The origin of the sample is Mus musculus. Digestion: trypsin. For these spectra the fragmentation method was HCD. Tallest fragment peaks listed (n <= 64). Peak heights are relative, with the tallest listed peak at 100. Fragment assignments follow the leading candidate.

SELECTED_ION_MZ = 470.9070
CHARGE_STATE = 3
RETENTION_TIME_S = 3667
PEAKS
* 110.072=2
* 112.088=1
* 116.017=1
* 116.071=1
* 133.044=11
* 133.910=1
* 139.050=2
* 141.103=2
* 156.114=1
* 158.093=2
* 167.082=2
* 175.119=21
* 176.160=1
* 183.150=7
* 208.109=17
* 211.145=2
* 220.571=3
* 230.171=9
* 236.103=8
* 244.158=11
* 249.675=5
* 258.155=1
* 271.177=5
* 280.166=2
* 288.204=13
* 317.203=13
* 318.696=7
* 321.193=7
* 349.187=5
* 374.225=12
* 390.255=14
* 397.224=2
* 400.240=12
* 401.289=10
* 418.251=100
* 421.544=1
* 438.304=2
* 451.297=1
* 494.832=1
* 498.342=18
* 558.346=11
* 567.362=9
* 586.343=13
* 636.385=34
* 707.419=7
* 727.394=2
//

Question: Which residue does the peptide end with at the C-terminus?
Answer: R, that is, arginine.

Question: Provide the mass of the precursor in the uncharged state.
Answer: 1409.699 Da. Working: subtract the proton mass 1.00728 from the m/z, then multiply by 3.

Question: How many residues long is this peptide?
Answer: Residues: 10.

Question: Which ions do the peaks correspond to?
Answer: 418.251 [b2]; 175.119 [y1]; 498.342 [y4]; 390.255 [a2]; 288.204 [y2]; 317.203 [b1]; 586.343 [b4]; 400.240 [b2-18]; 558.346 [a4]; 133.044 [immonium C(cam)]; 401.289 [y3]; 230.171 [tag ion]; 567.362 [y5-98]; 183.150 [int. PI-28]; 271.177 [y2-17]; 249.675 [y4^2+]; 727.394 [y6-98]; 211.145 [int. PI]; 158.093 [y1-17]; 112.088 [immonium R-17]

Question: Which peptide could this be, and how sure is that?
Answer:
- [TMT6plex]-STPAC[Carbamidomethyl]S[Phospho]PILR - 99%

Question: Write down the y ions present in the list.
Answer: y1, y2, y3 and y4.

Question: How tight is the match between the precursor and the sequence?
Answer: Compared with the calculated m/z (470.9053), the error amounts to +3.6 ppm.

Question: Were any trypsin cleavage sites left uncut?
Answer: No site was missed.

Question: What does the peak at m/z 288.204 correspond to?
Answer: That peak, m/z 288.204, is y2: the last 2 residues (LR), charge 1+.